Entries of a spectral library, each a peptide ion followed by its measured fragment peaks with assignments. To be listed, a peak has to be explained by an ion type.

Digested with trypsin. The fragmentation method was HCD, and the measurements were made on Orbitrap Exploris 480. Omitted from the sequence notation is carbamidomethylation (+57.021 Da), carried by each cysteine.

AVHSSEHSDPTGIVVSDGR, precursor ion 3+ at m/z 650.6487
(232.140,100%) y_2; (632.336,81%) y_6; (533.267,64%) y_5; (1000.541,62%) y_10; (475.701,57%) b_9++; (802.441,52%) y_8
(434.200,47%) y_4; (950.396,41%) b_9; (603.262,40%) b_12++; (143.118,36%) a_2; (175.119,32%) y_1; (594.258,27%) b_12-H2O++
(209.092,25%) y_4-NH3++; (308.172,23%) b_3; (903.489,22%) y_9; (347.167,18%) y_3; (171.113,16%) b_2; (1205.519,14%) b_12
(574.751,14%) b_11++; (500.775,14%) y_10++; (745.420,14%) y_7; (821.885,13%) y_16++; (890.419,13%) y_17++; (466.696,13%) b_9-H2O++
Match confidence: secure